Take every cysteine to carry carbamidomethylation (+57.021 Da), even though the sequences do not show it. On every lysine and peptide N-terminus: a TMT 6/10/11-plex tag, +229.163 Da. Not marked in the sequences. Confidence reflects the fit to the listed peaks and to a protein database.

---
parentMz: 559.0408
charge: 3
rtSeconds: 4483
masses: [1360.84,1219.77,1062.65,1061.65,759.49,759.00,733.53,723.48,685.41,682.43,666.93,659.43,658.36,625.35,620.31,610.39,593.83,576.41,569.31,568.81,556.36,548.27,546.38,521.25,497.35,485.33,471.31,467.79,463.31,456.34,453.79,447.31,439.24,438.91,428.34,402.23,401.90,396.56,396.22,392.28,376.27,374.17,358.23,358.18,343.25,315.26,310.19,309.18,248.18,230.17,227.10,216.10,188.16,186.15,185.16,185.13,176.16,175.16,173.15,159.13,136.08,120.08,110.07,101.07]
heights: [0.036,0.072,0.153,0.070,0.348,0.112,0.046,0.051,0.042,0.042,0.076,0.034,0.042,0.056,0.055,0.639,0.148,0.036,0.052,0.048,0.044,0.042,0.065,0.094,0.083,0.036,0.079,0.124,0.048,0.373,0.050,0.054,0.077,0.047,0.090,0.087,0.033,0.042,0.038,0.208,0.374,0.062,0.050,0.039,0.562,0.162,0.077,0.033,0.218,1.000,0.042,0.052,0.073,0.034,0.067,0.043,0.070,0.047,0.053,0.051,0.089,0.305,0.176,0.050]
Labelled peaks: {"y1 +K": 376.27, "y2 +K": 733.53, "y4++ +FI": 497.35, "y6 +PE": 1219.77, "y6++": 610.39, "y7++ +I": 666.93, "b1 +L": 343.25, "b2 +I": 456.34, "b4 +PE": 682.43, "a1": 315.26, "a2": 428.34, "internal PEF": 374.17, "immonium F": 120.08, "cleaved tag": 230.17}
Leading candidate: LIPEFIKK (prob. 99%)
PTMs: only the fixed ones
Calculated monoisotopic mass: 1674.1052 Da
Precursor error: -2.8 ppm
Bonds covered: 5 of 7
From protein: Raftlin (Rftn1, Q6A0D4)
Residues: 140-147
Stretches of unproven order: P3-E4, F5-I6

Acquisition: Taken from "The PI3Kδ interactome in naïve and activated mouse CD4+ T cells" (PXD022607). Biological source: Mus musculus. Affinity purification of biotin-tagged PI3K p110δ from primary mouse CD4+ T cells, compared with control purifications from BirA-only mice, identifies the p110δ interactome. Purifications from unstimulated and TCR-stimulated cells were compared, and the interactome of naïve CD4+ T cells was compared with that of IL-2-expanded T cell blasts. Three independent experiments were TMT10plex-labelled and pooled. Sample details: material: CD4+ T cell blasts; extract: streptavidin affinity purification; mixed: p110δ-AviTag vs control pull-down, unstimulated vs TCR-stimulated. Protein cleavage by trypsin. Data were collected with HCD fragmentation on Q Exactive Plus.